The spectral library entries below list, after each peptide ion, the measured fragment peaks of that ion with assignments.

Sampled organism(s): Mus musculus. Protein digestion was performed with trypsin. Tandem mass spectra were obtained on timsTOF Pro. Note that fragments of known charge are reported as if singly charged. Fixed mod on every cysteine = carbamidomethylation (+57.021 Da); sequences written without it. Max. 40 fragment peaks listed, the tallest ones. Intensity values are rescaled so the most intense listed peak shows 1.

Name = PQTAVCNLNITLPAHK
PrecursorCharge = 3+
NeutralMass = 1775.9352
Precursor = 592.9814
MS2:
266.165=0.438
327.162=0.296 [b3]
328.228=0.274
342.170=0.305
380.183=0.370 [b4-H2O]
386.145=0.342
399.180=0.388
419.244=0.269
425.227=0.406
452.261=0.611 [y4]
481.135=0.315
497.270=0.538 [b5]
504.236=0.603
537.305=0.283
565.341=0.479 [y5]
583.297=0.383
586.606=0.565
589.285=0.460
610.261=0.346
635.306=0.402
639.274=0.489 [b6-H2O]
641.827=0.648
648.378=0.274 [y6-H2O]
663.339=0.406
666.387=1.000 [y6]
674.349=0.306
681.319=0.347
697.172=0.287
754.305=0.338 [b7-NH3]
771.337=0.296 [b7]
772.352=0.694
773.299=0.374
779.471=0.433 [y7]
780.492=0.264
814.488=0.278
875.492=0.314 [y8-H2O]
884.430=0.648 [b8]
893.540=0.790
940.398=0.461
967.488=0.269
Conf.: almost certain

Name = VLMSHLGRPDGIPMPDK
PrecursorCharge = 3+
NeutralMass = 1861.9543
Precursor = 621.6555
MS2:
359.190=0.125 [y3]
532.762=0.018
540.293=0.023
546.290=0.018
553.794=0.022 [b10^2]
569.275=0.019 [y5-H2O]
593.307=0.024
615.666=0.039
626.357=0.015
681.377=0.017 [b6]
757.393=0.017 [y7]
824.400=0.023
883.940=0.016
894.426=0.022
933.481=0.019
935.498=0.018
1036.482=0.017
1064.525=0.049
1183.588=0.055
1183.606=0.020
1248.686=0.038 [a12]
1276.679=0.139 [b12]
1292.611=0.022
1295.681=0.118 [y12]
1297.657=0.028
1373.738=0.060 [b13]
1432.732=0.133 [y13]
1477.794=0.021
1504.777=0.076 [b14]
1519.763=0.354 [y14]
1632.794=0.018 [y15-H2O]
1650.807=0.599 [y15]
1653.812=0.029
1716.855=0.056 [b16]
1730.668=0.016
1744.878=0.026
1758.832=0.099
1763.887=0.243 [y16]
1763.901=0.056
1862.957=1.000 [parent]
Conf.: almost certain